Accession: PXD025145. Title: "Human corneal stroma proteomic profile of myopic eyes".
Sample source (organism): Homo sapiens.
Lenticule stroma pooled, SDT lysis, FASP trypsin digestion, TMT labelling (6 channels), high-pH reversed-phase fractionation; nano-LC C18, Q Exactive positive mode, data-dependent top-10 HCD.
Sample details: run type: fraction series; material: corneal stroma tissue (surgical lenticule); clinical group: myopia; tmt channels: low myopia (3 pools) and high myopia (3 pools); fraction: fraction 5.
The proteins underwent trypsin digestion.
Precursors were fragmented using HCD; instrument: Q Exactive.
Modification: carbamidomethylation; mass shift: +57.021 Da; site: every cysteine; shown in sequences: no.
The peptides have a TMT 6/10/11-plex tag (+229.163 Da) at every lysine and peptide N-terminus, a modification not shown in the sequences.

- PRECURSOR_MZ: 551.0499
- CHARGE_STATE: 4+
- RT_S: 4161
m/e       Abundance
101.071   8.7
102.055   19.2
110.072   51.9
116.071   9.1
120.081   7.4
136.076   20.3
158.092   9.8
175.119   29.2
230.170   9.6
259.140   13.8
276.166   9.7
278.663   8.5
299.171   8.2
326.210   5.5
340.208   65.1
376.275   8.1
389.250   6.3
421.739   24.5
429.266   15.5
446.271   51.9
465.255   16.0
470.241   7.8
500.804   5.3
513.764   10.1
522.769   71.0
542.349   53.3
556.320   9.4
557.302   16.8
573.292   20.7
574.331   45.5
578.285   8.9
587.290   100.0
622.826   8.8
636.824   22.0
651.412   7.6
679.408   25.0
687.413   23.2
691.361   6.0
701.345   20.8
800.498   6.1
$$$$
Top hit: AGALHYSDEVEIIQGLTR
Match confidence: 0.99
Next best: none found
Modifications: only the fixed ones
Formula: C94[13C]4H158N25[15N]O31
Precursor mass error: +0.6 ppm
Protein: Collagen alpha-1(VI) chain (COL6A1, P12109)
Precursor neutral mass: 2200.170 Da
Order taken from the database: A1-A3
Labelled peaks: 175.12 -> y_1, 276.17 -> y_2, 389.25 -> y_3, 446.27 -> y_4, 574.33 -> y_5, 687.41 -> y_6, 800.50 -> y_7, 429.27 -> b_3, 542.35 -> b_4, 679.41 -> b_5, 340.21 -> b_5²⁺, 421.74 -> b_6²⁺, 465.26 -> b_7²⁺, 522.77 -> b_8²⁺, 587.29 -> b_9²⁺, 636.82 -> b_10²⁺, 701.35 -> b_11²⁺, 158.09 -> y_1-NH3, 259.14 -> y_2-NH3, 556.32 -> y_5-H2O, 557.30 -> y_5-NH3, 278.66 -> y_5-H2O²⁺, 513.76 -> b_8-H2O²⁺, 578.29 -> b_9-H2O²⁺, 651.41 -> a_5, 299.17 -> internal IQG, 101.07 -> imm. Q, 102.06 -> imm. E, 110.07 -> imm. H, 136.08 -> imm. Y, 230.17 -> tag ion